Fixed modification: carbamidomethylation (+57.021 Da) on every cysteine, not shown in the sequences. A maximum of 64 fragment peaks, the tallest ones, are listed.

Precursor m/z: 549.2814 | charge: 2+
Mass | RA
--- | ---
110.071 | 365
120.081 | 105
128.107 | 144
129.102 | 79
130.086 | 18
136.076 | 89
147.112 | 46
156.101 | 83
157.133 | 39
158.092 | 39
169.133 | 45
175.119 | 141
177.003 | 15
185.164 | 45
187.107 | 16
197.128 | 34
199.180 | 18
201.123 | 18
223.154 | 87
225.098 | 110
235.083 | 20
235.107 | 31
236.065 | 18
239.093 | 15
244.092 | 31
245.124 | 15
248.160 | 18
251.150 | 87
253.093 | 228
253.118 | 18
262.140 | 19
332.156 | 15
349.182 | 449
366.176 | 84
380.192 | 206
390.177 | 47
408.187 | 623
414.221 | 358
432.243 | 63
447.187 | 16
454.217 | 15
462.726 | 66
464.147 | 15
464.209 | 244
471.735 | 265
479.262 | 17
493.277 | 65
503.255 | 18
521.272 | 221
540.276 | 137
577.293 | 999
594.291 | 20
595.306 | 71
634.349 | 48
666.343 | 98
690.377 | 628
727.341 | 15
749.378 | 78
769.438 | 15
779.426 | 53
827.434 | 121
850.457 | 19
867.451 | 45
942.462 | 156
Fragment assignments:
- 175.119: y1+
- 349.182: y3+
- 464.209: y4+
- 577.293: y5+
- 690.377: y6+
- 827.434: y7+
- 414.221: y7++
- 942.462: y8+
- 471.735: y8++
- 156.101: b1+
- 408.187: b3+
- 521.272: b4+
- 634.349: b5+
- 749.378: b6+
- 158.092: y1-NH3+
- 245.124: y2-NH3+
- 332.156: y3-NH3+
- 447.187: y4-NH3+
- 462.726: y8-H2O++
- 253.118: b2-H2O+
- 390.177: b3-H2O+
- 503.255: b4-H2O+
- 128.107: a1+
- 380.192: a3+
- 493.277: a4+
- 540.276: prec-H2O++
- 223.154: internal HI-CO
- 225.098: internal DH-CO
- 251.150: internal HI
- 253.093: internal DH
- 366.176: internal DHI
- 479.262: internal DHIL
- 110.071: immonium H
Rank 1: [Acetyl]-IDHILDSSR [confident]
Chemical formula: C46H76N14O17; Calculated mass: 1096.5513 Da; Protein match: E3 ubiquitin-protein ligase MGRN1 (MGRN1, O60291); Location: 433-441; Taxon: Homo sapiens; Precursor neutral mass: 1096.548 Da; Order taken from the database: none

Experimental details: Sample source (organism): Homo sapiens. Fragmentation was done with HCD.